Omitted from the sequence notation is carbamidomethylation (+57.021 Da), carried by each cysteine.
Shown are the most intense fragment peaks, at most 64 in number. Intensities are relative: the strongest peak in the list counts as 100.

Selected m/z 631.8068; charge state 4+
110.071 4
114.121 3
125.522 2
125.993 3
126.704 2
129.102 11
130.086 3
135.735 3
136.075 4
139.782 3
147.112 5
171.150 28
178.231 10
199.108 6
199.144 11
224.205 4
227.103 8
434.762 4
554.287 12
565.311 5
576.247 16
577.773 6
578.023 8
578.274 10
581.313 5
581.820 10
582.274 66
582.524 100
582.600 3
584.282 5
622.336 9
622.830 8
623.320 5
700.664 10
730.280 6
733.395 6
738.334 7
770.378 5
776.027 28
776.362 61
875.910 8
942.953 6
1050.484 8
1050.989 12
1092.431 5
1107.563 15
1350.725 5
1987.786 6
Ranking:
1. VVPESQCQMETKPLAIHPCGDK (90%)
Chemical formula: C106H174N30O35S3; Monoisotopic mass: 2523.1920 Da; Matched intensity: 71%; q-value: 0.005; Observed mass: 2523.198 Da; Residues whose order the peaks leave open: P3-E4, S5-Q6, C7-K12, P13-H17, P18-D21
Fragment matches: 582.52 y20 4+ iso1 | 582.27 y20 4+ | 776.36 y20 3+ iso1 | 171.15 a2 | 776.03 y20 3+ | 576.25 y5 | 1107.56 y10 | 1050.99 y18 2+ iso1 | 554.29 y10 2+ | 199.14 b2 | 129.10 y1-H2O | 700.66 y18 3+ | 1050.48 y18 2+ | 730.28 int PESQCQ | 942.95 y16 2+ | 147.11 y1 | 110.07 H immonium | 130.09 y1-NH3

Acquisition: The digestion used trypsin. Run on Orbitrap Fusion Lumos, fragmented with HCD.